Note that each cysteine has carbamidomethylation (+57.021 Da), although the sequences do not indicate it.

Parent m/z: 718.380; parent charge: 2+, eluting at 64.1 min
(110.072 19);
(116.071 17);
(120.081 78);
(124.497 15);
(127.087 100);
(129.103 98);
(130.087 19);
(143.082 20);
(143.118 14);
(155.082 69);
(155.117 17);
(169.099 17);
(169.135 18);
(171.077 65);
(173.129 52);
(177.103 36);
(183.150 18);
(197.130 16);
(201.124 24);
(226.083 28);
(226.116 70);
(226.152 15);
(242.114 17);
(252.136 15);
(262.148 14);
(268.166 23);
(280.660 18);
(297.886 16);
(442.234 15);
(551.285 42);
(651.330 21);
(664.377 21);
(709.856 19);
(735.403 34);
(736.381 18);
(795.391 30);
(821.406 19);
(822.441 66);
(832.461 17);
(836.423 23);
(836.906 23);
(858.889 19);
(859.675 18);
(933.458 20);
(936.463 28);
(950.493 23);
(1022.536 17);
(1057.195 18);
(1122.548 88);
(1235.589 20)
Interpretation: ISLGDQSAIFQEK
Conf.: 0.99
Molecular formula: C63H102N16O22
Calculated monoisotopic mass: 1434.7355 Da
Backbone bonds with an ion: 7 of 12
Protein: Collagen alpha-2(VI) chain isoform X1 (COL6A2, A0A6J0VF06)
Location: 987-999
Protein's organism: Pogona vitticeps
Order taken from the database: I1-S2, G4-D5, F10-K13
Fragment annotation: y4 551.29; y5 664.38; y6 735.40; y7 822.44; y8 950.49; y10 1122.55; b2 201.12; y1-H2O 129.10; y1-NH3 130.09; y8-NH3 933.46; a2 173.13; p-NH3^2 709.86; Imm-F 120.08

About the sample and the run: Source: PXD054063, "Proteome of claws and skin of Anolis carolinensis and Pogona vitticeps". The study covers Anolis carolinensis and Pogona vitticeps. Conditions of this sample: material: back skin. Peptides were produced with trypsin as the protease. The fragmentation method was HCD, and the measurements were made on Orbitrap Exploris 480.